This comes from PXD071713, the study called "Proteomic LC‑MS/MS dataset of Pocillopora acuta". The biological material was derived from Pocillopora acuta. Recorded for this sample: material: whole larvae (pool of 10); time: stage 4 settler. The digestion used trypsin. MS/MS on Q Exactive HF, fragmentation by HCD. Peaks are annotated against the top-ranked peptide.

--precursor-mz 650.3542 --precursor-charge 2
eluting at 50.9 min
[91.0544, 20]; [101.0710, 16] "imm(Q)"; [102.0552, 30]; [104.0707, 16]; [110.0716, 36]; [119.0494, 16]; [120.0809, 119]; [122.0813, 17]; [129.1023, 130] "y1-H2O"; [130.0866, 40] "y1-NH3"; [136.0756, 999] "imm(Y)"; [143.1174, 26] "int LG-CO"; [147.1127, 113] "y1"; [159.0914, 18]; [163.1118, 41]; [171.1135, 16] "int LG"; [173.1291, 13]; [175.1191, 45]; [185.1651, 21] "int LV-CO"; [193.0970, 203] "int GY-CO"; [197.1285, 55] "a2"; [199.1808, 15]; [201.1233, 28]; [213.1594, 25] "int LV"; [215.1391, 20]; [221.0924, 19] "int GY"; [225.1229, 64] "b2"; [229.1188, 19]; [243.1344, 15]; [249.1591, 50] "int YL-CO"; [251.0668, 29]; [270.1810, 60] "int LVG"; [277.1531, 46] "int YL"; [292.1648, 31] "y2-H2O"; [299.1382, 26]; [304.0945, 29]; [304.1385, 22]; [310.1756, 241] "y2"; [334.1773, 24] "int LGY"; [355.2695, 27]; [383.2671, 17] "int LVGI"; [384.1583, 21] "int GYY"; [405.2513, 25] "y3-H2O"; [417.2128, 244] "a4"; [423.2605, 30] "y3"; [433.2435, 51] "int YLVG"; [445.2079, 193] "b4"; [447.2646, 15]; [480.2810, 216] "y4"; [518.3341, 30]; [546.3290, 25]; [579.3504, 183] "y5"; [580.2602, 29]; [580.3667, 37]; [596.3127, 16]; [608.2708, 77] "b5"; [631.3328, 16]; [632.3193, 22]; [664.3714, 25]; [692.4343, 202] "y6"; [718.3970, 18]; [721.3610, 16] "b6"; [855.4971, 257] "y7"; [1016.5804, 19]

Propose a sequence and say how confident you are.
[-17.0265]-QLGYYLVGIYK, 99%

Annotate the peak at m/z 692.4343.
The annotation at m/z 692.4343 is y6, which stands for the last 6 residues (LVGIYK), charge 1+.

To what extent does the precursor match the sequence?
The theoretical m/z is 650.3528, which gives an error of +2.1 ppm.

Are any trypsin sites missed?
There are none.